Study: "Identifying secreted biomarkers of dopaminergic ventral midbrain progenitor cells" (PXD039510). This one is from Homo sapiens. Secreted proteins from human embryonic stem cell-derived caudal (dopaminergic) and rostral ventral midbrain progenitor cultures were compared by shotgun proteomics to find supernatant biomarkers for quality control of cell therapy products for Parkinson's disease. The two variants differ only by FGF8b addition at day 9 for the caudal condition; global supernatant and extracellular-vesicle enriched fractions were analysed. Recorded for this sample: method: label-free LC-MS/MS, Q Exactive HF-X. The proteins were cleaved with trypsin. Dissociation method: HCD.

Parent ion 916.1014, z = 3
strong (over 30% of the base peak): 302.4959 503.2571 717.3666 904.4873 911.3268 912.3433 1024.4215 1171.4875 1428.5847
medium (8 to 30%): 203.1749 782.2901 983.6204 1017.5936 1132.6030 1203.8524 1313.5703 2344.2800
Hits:
1. EVGTPHGIILDSVDAAFIC[Glutathione]PGSSR: 0.40
2. another sequence or form: 0.60
Explained peaks:
mz,ion
503.2571,y5
717.3666,b14²⁺
904.4873,b9
911.3268,y6
1024.4215,y7
1132.6030,b11
1171.4875,y8
1313.5703,y10
1428.5847,y11